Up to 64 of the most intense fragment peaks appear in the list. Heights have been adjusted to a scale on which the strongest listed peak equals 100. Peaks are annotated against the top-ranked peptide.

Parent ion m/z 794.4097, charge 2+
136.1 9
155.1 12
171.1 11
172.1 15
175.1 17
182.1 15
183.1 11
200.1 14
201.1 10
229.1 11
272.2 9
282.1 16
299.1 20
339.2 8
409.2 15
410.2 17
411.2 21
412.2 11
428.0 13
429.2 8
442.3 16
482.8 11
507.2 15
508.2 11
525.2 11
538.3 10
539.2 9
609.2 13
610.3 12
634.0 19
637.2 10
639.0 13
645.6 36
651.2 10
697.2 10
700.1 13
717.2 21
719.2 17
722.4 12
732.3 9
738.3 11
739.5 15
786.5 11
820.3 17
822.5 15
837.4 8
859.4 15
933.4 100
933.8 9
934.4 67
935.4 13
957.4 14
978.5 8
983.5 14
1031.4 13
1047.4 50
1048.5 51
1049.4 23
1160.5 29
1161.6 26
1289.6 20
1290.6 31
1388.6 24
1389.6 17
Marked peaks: 175.1 [y1]; 409.2 [y3]; 538.3 [y4]; 609.2 [y5]; 722.4 [y6]; 933.4 [y8]; 1047.4 [y9]; 1160.5 [y10]; 1289.6 [y11]; 645.6 [y11++]; 1388.6 [y12]; 200.1 [b2]; 299.1 [b3]; 428.0 [b4]; 182.1 [b2-H2O]; 282.1 [b3-NH3]; 410.2 [b4-H2O]; 411.2 [b4-NH3]; 637.2 [b6-H2O]; 172.1 [a2]; 136.1 [Y immonium]; 1389.6 [y12 isotope]
Peptide: QAVELNPNLAEAYR
Probability correct: 99%
Mods: none
Chemical formula: C69H110N20O23
Calculated monoisotopic mass: 1586.8053 Da
Explained intensity: 43%
Bonds covered: 10 of 13
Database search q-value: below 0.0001
Protein: Glycosyl transferase, family 2 (Tery_1492, Q115P5)
Position in protein: 377-390
Protein's organism: Trichodesmium erythraeum

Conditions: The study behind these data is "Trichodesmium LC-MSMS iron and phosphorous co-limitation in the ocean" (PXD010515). organism=Trichodesmium erythraeum IMS101. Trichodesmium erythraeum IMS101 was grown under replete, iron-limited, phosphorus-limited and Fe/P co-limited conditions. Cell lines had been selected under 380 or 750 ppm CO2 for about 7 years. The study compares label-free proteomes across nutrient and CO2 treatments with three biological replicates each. Sample conditions: strain: IMS101. The protein sample was treated with trypsin for digestion. The measurements were made on Orbitrap Fusion. Fragment tolerance: 0.5 m/z.